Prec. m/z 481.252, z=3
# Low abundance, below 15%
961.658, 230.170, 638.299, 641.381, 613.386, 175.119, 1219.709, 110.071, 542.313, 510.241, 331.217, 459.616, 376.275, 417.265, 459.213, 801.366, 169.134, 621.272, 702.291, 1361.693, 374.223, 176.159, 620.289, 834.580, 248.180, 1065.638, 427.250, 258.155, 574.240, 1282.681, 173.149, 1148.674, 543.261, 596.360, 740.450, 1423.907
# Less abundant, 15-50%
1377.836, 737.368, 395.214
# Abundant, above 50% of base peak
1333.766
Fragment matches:
mz,ion
110.071,immonium H
175.119,y1
230.170,tag ion
258.155,y2-CH4SO
331.217,b1
395.214,y3-CH4SO
417.265,a2
427.250,b2-H2O
459.213,y3
510.241,y4-CH4SO
542.313,b3
574.240,y4
613.386,a4
638.299,y5-CH4SO
641.381,b4
702.291,y5
737.368,y6-CH4SO
740.450,b5
801.366,y6
Best hit: [TMT6plex]-TNPVVQDHM[Oxidation]R
Estimated confidence: very high
Formula: C57[13C]4H101N18[15N]O19S
Share of listed intensity explained: 40%
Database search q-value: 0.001
Observed mass: 1440.734 Da
Residues the ladder does not order: N2-P3, H8-M9

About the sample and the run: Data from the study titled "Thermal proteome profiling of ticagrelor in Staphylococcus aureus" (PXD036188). The biological source of the sample is Staphylococcus aureus. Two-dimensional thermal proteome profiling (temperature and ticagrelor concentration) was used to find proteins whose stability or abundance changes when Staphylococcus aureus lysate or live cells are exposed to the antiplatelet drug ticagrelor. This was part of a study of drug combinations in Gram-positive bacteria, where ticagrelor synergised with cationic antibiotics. Sample conditions: tmt mix: ticagrelor doses and temperatures (2D thermal proteome profiling). The proteins had been digested by trypsin. For these measurements the instrument was Q Exactive.